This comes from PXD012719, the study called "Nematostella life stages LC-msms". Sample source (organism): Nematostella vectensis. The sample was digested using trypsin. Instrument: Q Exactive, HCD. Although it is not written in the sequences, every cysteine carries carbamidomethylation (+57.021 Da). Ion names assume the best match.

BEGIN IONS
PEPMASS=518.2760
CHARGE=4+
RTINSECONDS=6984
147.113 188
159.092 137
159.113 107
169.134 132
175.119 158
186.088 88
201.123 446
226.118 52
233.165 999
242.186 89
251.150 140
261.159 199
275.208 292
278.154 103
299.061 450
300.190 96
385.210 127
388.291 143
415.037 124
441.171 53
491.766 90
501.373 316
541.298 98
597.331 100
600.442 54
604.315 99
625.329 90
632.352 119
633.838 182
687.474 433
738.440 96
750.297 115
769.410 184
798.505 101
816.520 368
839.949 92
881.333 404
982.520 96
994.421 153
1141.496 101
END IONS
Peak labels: 147.113 y1; 233.165 a2; 242.186 int. IK; 261.159 b2; 275.208 y2; 300.190 int. SVL; 388.291 y3; 501.373 y4; 600.442 y5; 687.474 y6; 798.505 y7-H2O; 816.520 y7; 839.949 y14^2+; 1141.496 b9
Proposed peptide: FIMDKFDEDIESVLIKK - 99%
Formula: C95H152N20O29S; Backbone bonds with an ion: 10 of 16; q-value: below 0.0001; From protein: Saposin B-type domain-containing protein (NEMVEDRAFT_v1g238751, A7RJI4); Position in protein: 91-107; Stretches of unproven order: F1-I2, D4-D9